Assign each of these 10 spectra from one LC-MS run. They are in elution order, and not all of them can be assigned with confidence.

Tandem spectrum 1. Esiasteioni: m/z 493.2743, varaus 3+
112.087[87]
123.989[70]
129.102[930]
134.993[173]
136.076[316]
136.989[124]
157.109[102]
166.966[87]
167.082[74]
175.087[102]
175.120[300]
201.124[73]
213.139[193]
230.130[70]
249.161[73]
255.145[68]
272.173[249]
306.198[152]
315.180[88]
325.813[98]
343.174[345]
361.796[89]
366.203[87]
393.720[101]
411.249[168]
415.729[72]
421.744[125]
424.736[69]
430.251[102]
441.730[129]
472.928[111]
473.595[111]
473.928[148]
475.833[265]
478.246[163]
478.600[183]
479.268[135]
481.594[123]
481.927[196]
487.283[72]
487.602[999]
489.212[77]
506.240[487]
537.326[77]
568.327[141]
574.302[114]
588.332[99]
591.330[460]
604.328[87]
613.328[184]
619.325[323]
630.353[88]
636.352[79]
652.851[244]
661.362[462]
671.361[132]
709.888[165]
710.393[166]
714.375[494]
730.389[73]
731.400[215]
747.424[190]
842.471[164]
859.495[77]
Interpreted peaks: precursor-NH3+++ = 487.60, y5-NH3 = 714.38, b4 = 506.24, y10++ = 661.36, a5 = 591.33, b3 = 343.17, b5 = 619.33, imm(Y) = 136.08, y1 = 175.12, y2 = 272.17, y10-NH3++ = 652.85, y5 = 731.40, b6 = 747.42, y4-NH3 = 613.33, y3-NH3 = 411.25, y6-NH3 = 842.47, a4 = 478.25, y8++ = 568.33, y6-NH3++ = 421.74, y1-H2O = 157.11, y6++ = 430.25, int. KTW(+15.99)R = 588.33, a3 = 315.18, y4 = 630.35, y5++ = 366.20, imm(R-NH3) = 112.09, y6 = 859.50, b4-NH3 = 489.21, b6-NH3 = 730.39, b7-H2O++ = 415.73, b7++ = 424.74, y2-NH3 = 255.15
Peptide call: RGEYIKTW(+15.99)RPR [75%] or something else [25%]

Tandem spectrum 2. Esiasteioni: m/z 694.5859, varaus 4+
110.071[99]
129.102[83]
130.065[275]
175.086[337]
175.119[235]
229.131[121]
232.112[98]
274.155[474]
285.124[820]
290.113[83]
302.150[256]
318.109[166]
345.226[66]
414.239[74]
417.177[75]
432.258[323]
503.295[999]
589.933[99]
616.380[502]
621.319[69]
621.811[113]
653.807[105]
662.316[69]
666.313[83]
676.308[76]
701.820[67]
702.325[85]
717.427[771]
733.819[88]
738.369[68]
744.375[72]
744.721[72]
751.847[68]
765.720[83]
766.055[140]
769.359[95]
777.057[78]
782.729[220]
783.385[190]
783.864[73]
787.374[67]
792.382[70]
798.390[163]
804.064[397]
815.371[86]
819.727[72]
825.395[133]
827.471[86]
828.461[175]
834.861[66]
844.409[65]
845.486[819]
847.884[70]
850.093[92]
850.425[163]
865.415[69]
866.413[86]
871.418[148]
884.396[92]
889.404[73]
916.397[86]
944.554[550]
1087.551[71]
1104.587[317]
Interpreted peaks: -
Peptide call: no reliable match

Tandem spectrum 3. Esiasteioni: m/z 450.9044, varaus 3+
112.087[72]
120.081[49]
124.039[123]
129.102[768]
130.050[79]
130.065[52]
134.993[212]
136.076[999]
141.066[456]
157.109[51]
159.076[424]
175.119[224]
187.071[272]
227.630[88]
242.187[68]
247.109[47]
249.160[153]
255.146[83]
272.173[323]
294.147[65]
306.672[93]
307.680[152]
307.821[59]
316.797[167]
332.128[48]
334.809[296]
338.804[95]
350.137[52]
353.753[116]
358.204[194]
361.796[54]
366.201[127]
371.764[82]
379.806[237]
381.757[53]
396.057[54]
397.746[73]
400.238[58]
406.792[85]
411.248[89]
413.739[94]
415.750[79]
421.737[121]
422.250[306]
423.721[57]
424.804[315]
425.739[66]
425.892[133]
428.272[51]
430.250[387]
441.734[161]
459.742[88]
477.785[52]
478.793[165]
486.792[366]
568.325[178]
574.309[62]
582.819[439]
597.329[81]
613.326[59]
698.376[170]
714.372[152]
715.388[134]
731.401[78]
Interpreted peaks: imm(Y) = 136.08, y8++ = 582.82, a2 = 159.08, y2 = 272.17, b2 = 187.07, y1 = 175.12, y3-NH3 = 411.25, y2-NH3 = 255.15, imm(R-NH3) = 112.09, y8-NH3++ = 574.31, b3 = 350.14, y1-H2O = 157.11, y3 = 428.27, b3-H2O = 332.13
Peptide call: GEYIKNW(+31.99)RPR [35%] or something else [65%]

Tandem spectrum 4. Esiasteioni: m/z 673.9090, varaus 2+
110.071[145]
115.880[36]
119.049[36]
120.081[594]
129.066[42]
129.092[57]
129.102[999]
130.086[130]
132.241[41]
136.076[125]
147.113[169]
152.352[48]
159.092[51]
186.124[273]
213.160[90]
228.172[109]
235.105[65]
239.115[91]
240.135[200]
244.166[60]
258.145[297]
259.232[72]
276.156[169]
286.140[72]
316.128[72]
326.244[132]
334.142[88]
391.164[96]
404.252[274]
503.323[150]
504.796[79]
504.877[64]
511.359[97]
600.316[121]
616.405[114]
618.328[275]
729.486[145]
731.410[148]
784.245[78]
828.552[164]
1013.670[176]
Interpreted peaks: y1-H2O = 129.10, imm(F) = 120.08, y2-H2O = 258.15, b6 = 618.33, y3 = 404.25, int. GK = 186.12, y9 = 1013.67, y1 = 147.11, y2 = 276.16, y7 = 828.55, y4 = 503.32, b7 = 731.41, y6 = 729.49, int. VIL = 326.24, y1-NH3 = 130.09, b6-H2O = 600.32, y5 = 616.41, int. KV = 228.17, b4 = 391.16, int. VI = 213.16, b3 = 334.14, b3-H2O = 316.13
Peptide call: (+27.99)-GTFGKVILVKEK [90%]

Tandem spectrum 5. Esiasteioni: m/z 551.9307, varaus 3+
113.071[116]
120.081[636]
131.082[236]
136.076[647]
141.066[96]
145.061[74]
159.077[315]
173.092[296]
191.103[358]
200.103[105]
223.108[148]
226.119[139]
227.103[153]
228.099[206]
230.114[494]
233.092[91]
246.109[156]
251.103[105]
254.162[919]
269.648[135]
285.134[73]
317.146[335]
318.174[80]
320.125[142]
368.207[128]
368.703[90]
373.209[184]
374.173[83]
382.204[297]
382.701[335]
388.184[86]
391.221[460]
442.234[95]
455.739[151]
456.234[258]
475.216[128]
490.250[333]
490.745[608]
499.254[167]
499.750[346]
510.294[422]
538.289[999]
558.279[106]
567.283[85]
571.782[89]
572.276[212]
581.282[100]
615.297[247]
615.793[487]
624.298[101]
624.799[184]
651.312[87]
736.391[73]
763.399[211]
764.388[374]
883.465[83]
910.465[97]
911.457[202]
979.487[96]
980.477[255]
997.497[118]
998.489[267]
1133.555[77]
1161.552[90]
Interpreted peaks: b4 = 538.29, b2 = 254.16, imm(Y) = 136.08, imm(F) = 120.08, b8-H2O++ = 490.75, y3-H2O = 230.11, b10-H2O++ = 615.79, b3 = 391.22, a4 = 510.29, b6 = 764.39, y2 = 191.10, b8++ = 499.75, y4-H2O = 317.15, b6++ = 382.70, int. SA = 159.08, y2-H2O = 173.09, b8 = 998.49, b7++ = 456.23, b8-H2O = 980.48, int. SA-CO = 131.08, b9-H2O++ = 572.28, int. SAS-H2O = 228.10, b7 = 911.46, b10++ = 624.80, b3-H2O = 373.21, int. SAS = 246.11, int. PQ(+0.98) = 227.10, int. SY-CO = 223.11, b4++ = 269.65, y6-H2O = 475.22, int. SY = 251.10, b9++ = 581.28, int. SA-H2O = 141.07, int. SY-H2O = 233.09, b9 = 1161.55, b11-H2O++ = 651.31, y5-H2O = 388.18, int. FPQ(+0.98) = 374.17, a7 = 883.47, b5++ = 318.17, a9 = 1133.56, int. SG = 145.06, int. HF = 285.13, a6 = 736.39
Peptide call: RPHFPQ(+0.98)FSYSASGTA [95%]

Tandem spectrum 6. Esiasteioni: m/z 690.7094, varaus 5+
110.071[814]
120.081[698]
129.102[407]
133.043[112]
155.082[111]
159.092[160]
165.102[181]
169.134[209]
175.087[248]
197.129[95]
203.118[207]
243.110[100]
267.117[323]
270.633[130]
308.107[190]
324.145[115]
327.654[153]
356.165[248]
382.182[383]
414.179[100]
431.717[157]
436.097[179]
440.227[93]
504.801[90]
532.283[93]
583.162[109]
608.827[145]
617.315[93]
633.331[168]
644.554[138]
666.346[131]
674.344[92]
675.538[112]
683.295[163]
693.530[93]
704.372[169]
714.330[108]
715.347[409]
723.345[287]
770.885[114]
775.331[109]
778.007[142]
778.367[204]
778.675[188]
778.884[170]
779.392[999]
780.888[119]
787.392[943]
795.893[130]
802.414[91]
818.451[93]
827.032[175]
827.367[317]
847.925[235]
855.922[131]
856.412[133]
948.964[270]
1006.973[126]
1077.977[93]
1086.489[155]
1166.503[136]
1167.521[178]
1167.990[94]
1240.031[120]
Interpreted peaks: y14++ = 779.39, imm(H) = 110.07, imm(F) = 120.08, y1-H2O = 129.10, a2 = 267.12, y20+++ 13C = 827.37, y16++ = 948.96, y15++ = 847.93, int. C(+57.02)C(+57.02)D = 436.10, y20+++ = 827.03, y7 = 704.37, y6 = 633.33, y4+++ = 159.09, y18++ = 1086.49, y11++ = 608.83, y19+++ = 778.01, y19++ = 1166.50, y12++ = 666.35, y20++ = 1240.03, y14-NH3++ = 770.89, imm(C(cam)) = 133.04, int. FC(+57.02)C(+57.02)D = 583.16, b7 = 775.33, y18-NH3++ = 1077.98, y5 = 532.28
Peptide call: M(+15.99)FTAHNGPVFC(+57.02)C(+57.02)DW(+15.99)HPEDRGWLATGGRDK [30%] or M(+15.99)FTAHNGPVFC(+57.02)C(+57.02)DWHPEDRGW(+15.99)LATGGRDK [5%] or something else [65%]
Localization is not certain.

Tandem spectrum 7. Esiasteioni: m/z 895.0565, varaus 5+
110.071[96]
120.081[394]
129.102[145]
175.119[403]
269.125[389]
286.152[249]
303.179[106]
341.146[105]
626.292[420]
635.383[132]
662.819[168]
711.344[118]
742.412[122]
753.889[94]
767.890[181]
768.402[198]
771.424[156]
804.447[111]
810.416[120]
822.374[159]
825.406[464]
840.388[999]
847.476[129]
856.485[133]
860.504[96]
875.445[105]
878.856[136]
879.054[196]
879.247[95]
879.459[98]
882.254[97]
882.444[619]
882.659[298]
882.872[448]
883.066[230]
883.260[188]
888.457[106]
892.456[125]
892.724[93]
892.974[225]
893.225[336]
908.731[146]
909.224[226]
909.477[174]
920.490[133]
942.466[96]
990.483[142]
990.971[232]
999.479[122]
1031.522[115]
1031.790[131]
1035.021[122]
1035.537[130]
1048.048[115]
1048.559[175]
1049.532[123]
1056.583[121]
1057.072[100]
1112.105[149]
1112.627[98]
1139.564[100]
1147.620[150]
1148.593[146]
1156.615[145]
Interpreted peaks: b7 = 840.39, b14++ = 825.41, b5 = 626.29, y1 = 175.12, imm(F) = 120.08, b2-NH3 = 269.13, b2 = 286.15, b17-NH3++ = 990.97, b13++ = 767.89, b11++ = 662.82, b7-H2O = 822.37, y10++ = 635.38, b17++ = 999.48, b12++ = 711.34, int. PQD = 341.15, b20-H2O++ = 1139.56, precursor-CH4SO^5 = 882.25, y7 = 860.50
Peptide call: ERPQDVDQREAPLN(+0.98)NFSVAQC(+57.02)QLM(+15.99)KTERPRPNTFIIR [60%] or ERPQDVDQREAPLNN(+0.98)FSVAQC(+57.02)QLM(+15.99)KTERPRPNTFIIR [15%] or something else [25%]
Localization is not certain.

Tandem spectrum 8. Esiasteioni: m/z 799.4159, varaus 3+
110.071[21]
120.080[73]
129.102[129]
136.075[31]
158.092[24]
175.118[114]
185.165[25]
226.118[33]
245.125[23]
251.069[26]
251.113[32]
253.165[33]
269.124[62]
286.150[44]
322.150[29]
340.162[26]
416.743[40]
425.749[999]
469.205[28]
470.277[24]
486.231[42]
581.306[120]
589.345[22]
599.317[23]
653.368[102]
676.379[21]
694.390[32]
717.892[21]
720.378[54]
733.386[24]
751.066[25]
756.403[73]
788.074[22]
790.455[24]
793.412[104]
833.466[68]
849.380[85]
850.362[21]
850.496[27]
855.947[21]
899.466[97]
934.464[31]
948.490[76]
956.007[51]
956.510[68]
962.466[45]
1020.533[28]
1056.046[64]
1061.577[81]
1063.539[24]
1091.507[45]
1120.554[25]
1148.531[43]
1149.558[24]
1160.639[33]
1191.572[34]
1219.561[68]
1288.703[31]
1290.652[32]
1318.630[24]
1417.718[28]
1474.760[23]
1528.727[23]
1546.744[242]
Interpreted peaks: y7++ = 425.75, b14 = 1546.74, y5 = 581.31, y1 = 175.12, precursor-H2O+++ = 793.41, y12++ = 653.37, y16++ = 899.47, b7 = 849.38, y9-NH3 = 1061.58, y8-NH3 = 948.49, y20+++ = 756.40, y7-NH3 = 833.47, y17++ 13C = 956.51, b11 = 1219.56, y19++ = 1056.05, b2-NH3 = 269.12, y6-NH3 = 720.38, y17++ = 956.01, b8 = 962.47, b9 = 1091.51, b2 = 286.15, b10 = 1148.53, b4 = 486.23, y7-H2O++ = 416.74, a11 = 1191.57, y10-NH3 = 1160.64, y12-NH3 = 1288.70, imm(Y) = 136.08, a8 = 934.46, y18++ = 1020.53, b4-NH3 = 469.21, y7 = 850.50, int. SM(+31.99) = 251.07, b3-NH3 = 340.16, b12 = 1318.63, y1-NH3 = 158.09, int. RAEI = 470.28, b5 = 599.32, b14-H2O = 1528.73, y2-NH3 = 245.13, y10++ = 589.35, y15++ = 855.95, y13++ = 717.89
Peptide call: ERAEISM(+31.99)LEGAVLDIRYGVSR [90%]

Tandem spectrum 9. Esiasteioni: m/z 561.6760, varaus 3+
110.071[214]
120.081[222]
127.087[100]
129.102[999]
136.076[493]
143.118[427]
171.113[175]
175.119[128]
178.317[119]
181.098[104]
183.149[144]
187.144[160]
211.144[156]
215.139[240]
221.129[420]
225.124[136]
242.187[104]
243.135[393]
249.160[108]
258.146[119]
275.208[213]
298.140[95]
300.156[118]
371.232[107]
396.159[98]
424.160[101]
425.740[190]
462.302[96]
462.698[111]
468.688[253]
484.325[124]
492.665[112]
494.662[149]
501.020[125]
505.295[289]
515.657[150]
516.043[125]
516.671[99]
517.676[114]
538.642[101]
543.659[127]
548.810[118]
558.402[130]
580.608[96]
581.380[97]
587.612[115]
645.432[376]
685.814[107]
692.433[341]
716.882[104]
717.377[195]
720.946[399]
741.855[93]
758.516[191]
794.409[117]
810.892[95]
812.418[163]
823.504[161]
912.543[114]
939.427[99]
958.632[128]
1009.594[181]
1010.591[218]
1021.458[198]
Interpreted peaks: y1-H2O = 129.10, y14++ = 720.95, b2 = 243.14, y6 = 645.43, y13++ = 692.43, a2 = 215.14, y2 = 275.21, y7 = 758.52, b8 = 812.42, b2-H2O = 225.12, y5 = 558.40, y9 = 958.63, int. LSG = 258.15, b3 = 300.16, b8-H2O = 794.41, int. LLSG = 371.23, int. PEA = 298.14
Peptide call: (+27.99)-TLGPEAKSLLSGLLKK [75%] or T(+27.99)LGPEAKSLLSGLLKK [15%] or something else [10%]
Localization is not certain.

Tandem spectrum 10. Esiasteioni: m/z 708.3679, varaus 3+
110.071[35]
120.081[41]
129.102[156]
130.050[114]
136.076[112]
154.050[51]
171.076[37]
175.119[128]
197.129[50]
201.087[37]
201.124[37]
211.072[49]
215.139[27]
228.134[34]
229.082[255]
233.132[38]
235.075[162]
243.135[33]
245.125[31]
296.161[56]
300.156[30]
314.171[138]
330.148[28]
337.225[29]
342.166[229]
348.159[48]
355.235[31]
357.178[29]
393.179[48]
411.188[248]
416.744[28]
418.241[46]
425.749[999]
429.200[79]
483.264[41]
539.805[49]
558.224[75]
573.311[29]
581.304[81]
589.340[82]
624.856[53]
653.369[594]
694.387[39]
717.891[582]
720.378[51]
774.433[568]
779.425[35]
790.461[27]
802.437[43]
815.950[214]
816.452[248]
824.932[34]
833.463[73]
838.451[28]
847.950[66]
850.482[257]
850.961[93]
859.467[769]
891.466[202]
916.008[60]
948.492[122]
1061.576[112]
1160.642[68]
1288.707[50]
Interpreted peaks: y7++ = 425.75, y16-CH4SO++ = 859.47, y12++ = 653.37, y13++ = 717.89, y14++ = 774.43, b2 = 229.08, b4-H2O = 411.19, y15-CH4SO++ 13C = 816.45, b3 = 342.17, y15-CH4SO++ = 815.95, y16++ = 891.47, int. SM(+15.99) = 235.08, a3 = 314.17, y1 = 175.12, y8-NH3 = 948.49, y9-NH3 = 1061.58, imm(Y) = 136.08, y10++ = 589.34, y5 = 581.30, b4 = 429.20, b5-H2O = 558.22, y7-NH3 = 833.46, y10-NH3 = 1160.64, y15++ = 847.95, y11++ = 624.86, y6-NH3 = 720.38, y12-NH3 = 1288.71, y9++ = 539.81, b2-H2O = 211.07, int. ISM(+15.99) = 348.16, y4 = 418.24, y8++ = 483.26, int. IS = 201.12, a2 = 201.09, int. GAV = 228.13, int. EI = 243.14, y2-NH3 = 245.13, int. LEG = 300.16, int. EGAV = 357.18, int. ISM(+15.99)-H2O = 330.15, y7-H2O++ = 416.74, int. EI-CO = 215.14
Peptide call: (+27.99)-AEISM(+15.99)LEGAVLDIRYGVSR [90%]

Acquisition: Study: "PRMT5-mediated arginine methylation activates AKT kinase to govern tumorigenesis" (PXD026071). Species: Homo sapiens. HA-AKT1 immunoprecipitated from transfected HEK293T cells, SDS-PAGE band excised, trypsin digested; EASY nLC 1200, C18 50 cm column, 180 min gradient; Orbitrap Fusion Lumos DDA with HCD; MaxQuant search. Sample conditions: strain: HEK293T; material: cells; genotype: HA-AKT1 overexpression; time: 48 h post transfection; extract: HA immunoprecipitation, AKT1 gel band. The proteins had been digested by trypsin. Measured on Orbitrap Fusion Lumos (HCD).